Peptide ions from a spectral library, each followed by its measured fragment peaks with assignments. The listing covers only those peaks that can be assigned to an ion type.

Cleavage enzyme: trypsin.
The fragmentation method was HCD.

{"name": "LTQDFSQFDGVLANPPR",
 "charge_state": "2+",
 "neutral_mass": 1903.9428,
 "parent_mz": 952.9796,
 "mzs": [175.119, 187.144, 197.128, 215.139, 216.098, 230.113, 235.107, 244.092, 263.103, 272.172, 325.186, 345.141, 351.214, 352.197, 363.166, 369.224, 391.162, 458.226, 466.242, 478.194, 483.268, 554.305, 577.296, 605.296, 667.390, 802.368, 823.477, 938.504, 1085.573, 1086.575, 1196.611, 1213.620, 1300.665, 1447.735, 1562.754, 1563.749],
 "intensities": [220, 41, 107, 93, 30, 53, 28, 252, 30, 62, 105, 196, 50, 158, 31, 999, 47, 185, 50, 38, 349, 270, 43, 47, 398, 40, 683, 503, 446, 473, 111, 249, 717, 290, 157, 212],
 "annotation": ["y1", "a2", "b2-H2O", "b2", "SQ internal", "TQ internal", "FS internal", "QD internal", "DF internal", "y2", "b3-H2O", "TQD internal", "y3-H2O", "y3-NH3", "FSQ internal", "y3", "QDF internal", "b4", "y4-NH3", "QDFS internal", "y4", "y5", "a5", "b5", "y6", "b7-H2O", "y8", "y9", "y10", "y10 13C", "y11-NH3", "y11", "y12", "y13", "y14", "y14 13C"]}
Match confidence: 0.99

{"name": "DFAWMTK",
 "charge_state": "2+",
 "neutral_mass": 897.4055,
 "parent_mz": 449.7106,
 "mzs": [147.113, 159.092, 230.128, 230.150, 233.095, 235.107, 245.092, 248.160, 258.124, 263.102, 290.132, 318.127, 334.141, 361.192, 379.201, 389.164, 419.175, 490.214, 565.277, 618.306, 636.315],
 "intensities": [105, 63, 38, 64, 32, 999, 33, 303, 208, 177, 28, 34, 27, 27, 220, 41, 28, 14, 164, 28, 355],
 "annotation": ["y1", "immonium W", "AW-CO internal", "y2-H2O", "MT internal", "a2", "b2-H2O", "y2", "AW internal", "b2", "WM-CO internal", "WM internal", "b3", "y3-H2O", "y3", "AWM internal", "WMT internal", "AWMT internal", "y4", "y5-H2O", "y5"]}
Match confidence: 0.99

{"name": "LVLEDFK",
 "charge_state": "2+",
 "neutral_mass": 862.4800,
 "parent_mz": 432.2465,
 "mzs": [147.113, 185.165, 213.160, 215.139, 217.082, 243.134, 245.076, 276.170, 277.154, 294.181, 358.161, 391.196, 409.208, 520.240, 538.252, 651.334, 750.400],
 "intensities": [217, 999, 255, 80, 22, 117, 33, 88, 31, 573, 342, 31, 174, 78, 188, 906, 236],
 "annotation": ["y1", "a2", "b2", "LE-CO internal", "ED-CO internal", "LE internal", "ED internal", "y2-H2O", "y2-NH3", "y2", "LED internal", "y3-H2O", "y3", "y4-H2O", "y4", "y5", "y6"]}
Match confidence: 0.98